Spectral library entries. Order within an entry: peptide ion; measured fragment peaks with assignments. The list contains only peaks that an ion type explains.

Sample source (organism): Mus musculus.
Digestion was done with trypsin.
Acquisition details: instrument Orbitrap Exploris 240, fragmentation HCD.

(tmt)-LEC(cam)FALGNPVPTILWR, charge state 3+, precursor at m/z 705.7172
120.08 559 F immonium
133.04 46 C(cam) immonium
169.13 229 internal-PV-CO
171.11 59 internal-LG
175.12 146 y1
181.09 62 internal-PT-H2O
197.13 55 internal-PV
199.10 102 internal-PT
230.17 335 tag ion
294.18 85 internal-PVP
312.19 106 internal-PTI
343.25 56 b1
344.17 64 y2-NH3
393.23 50 y6^2
425.27 61 internal-PTIL
457.25 42 y3-NH3
472.29 147 b2
474.27 58 y3
587.36 77 y4
604.32 64 a3
632.32 489 b3
688.41 93 y5
751.39 165 a4
767.44 53 y6-H2O
768.43 67 y6-NH3
779.38 511 b4
785.45 999 y6
822.42 119 y14^2
850.42 707 b5
884.52 57 y7
963.50 114 b6
981.57 265 y8
1020.52 174 b7
1106.57 50 a8
1134.56 193 b8
1152.63 67 y10
Probability correct: 99%

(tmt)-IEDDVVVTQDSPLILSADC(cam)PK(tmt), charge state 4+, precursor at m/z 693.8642
133.04 119 C(cam) immonium
159.07 55 internal-SA
173.13 36 internal-VT-CO
183.11 44 internal-VT-H2O
183.15 107 internal-PL-CO
185.09 33 internal-SP
201.12 56 internal-VT
211.14 158 internal-PL
230.11 84 internal-TQ
230.17 147 tag ion
237.16 86 y2^2
244.09 36 internal-QD
274.10 47 internal-SAD
276.06 38 internal-DC(cam)
282.10 36 internal-DSP-H2O
298.17 62 internal-SPL
300.11 25 internal-DSP
313.11 29 internal-QDS-H2O
317.18 30 y3^2
324.22 72 internal-PLI
331.12 28 internal-QDS
343.25 40 b1
345.14 80 internal-TQD
376.27 236 y1
411.25 26 internal-SPLI
413.20 64 internal-DSPL
432.17 39 internal-TQDS
444.20 24 internal-VTQD
472.29 40 b2
473.32 960 y2
587.31 95 b3
633.35 323 y3
702.34 999 b4
748.37 212 y4
773.41 73 a5
801.41 992 b5
819.41 125 y5
872.48 64 a6
888.43 30 y6-H2O
900.47 747 b6
906.44 255 y6
999.54 303 b7
1001.52 30 y7-H2O
1019.52 175 y7
1082.57 34 b8-H2O
1100.58 51 b8
1132.60 46 y8
1343.66 30 b10
1412.68 38 b11-H2O
1430.70 31 b11
Probability correct: 99%

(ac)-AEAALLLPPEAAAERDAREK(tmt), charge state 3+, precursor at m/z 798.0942
114.05 72 b1
230.17 271 tag ion
243.09 294 b2
314.13 710 b3
366.73 204 y4^2
376.27 105 y1
385.17 999 b4
498.25 302 b5
502.28 54 y6^2
673.36 91 y10^2
732.44 238 y4
777.89 120 y12-NH3^2
786.41 161 y12^2
825.93 83 y13-H2O^2
826.42 492 y13-NH3^2
834.93 976 y13^2
882.47 73 y14-H2O^2
882.96 91 y14-NH3^2
891.48 187 y14^2
939.50 77 y15-NH3^2
948.01 264 y15^2
1004.56 133 y16^2
1040.07 87 y17^2
Probability correct: 99%

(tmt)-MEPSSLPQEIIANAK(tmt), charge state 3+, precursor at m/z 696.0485
186.08 17 internal-AN
198.12 80 internal-PQ-CO
199.18 29 internal-II-CO
226.12 477 internal-PQ
227.17 17 internal-II
230.17 199 tag ion
258.10 70 internal-QE
333.21 17 a1
355.16 578 internal-PQE
361.20 58 b1
376.27 233 y1
447.31 212 y2
462.25 32 a2
468.24 98 internal-LPQE
490.25 292 b2
544.32 47 y3-NH3
561.35 410 y3
587.30 21 b3
615.36 62 y4-NH3
632.38 623 y4
646.33 26 a4
656.32 44 b4-H2O
674.33 102 b4
728.44 48 y5-NH3
733.36 145 a5
743.35 286 b5-H2O
745.46 350 y5
761.36 622 b5
846.44 314 a6
856.43 185 b6-H2O
858.55 87 y6
874.44 999 b6
987.59 50 y7
1071.55 17 a8
1099.54 46 b8
1200.59 22 a9
1228.59 116 b9
Probability correct: 99%

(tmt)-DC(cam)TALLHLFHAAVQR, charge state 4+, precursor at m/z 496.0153
110.07 999 H immonium
120.08 133 F immonium
175.12 133 y1
230.17 285 tag ion
341.19 89 y6^2
364.23 109 internal-LLH
402.24 87 y3
473.28 193 y4
505.22 125 b2
520.76 192 b7^2
544.31 197 y5
578.27 106 a3
606.27 223 b3
649.31 71 a4
664.34 80 y6-NH3
677.30 303 b4
681.37 192 y6
790.38 294 b5
828.43 360 y7
903.47 174 b6
941.52 202 y8
Probability correct: 99%

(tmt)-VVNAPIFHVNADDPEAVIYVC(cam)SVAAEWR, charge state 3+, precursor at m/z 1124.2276
110.07 999 H immonium
120.08 222 F immonium
175.12 101 y1
209.14 81 internal-HV-CO
227.10 41 internal-PE
230.17 123 tag ion
237.13 39 internal-HV
257.14 82 internal-FH-CO
285.13 84 internal-FH
298.13 83 internal-PEA
301.24 69 a1
329.23 149 b1
361.19 191 y2
384.20 77 internal-FHV
397.20 57 internal-PEAV
428.30 61 b2
542.34 292 b3
554.32 335 b8^2
561.27 49 y4
585.38 90 a4
603.85 105 b9^2
613.38 767 b4
632.30 79 y5
660.87 74 b10^2
696.39 41 b11^2
710.43 66 b5
753.90 49 b12^2
795.52 191 a6
802.91 37 b13-NH3^2
803.40 48 b13-NH3^2 M+1
811.41 196 b13^2
818.40 73 y7
823.51 590 b6
942.58 157 a7
959.98 39 b16^2
960.48 58 b16^2 M+1
970.58 715 b7
978.43 169 y8
1077.50 150 y9
1107.63 106 b8
1206.69 38 b9
1240.56 228 y10
1353.63 158 y11
1354.64 201 y11 M+1
1452.70 42 y12
1523.74 73 y13
1524.75 88 y13 M+1
1749.83 234 y15
1750.84 358 y15 M+1
Probability correct: 99%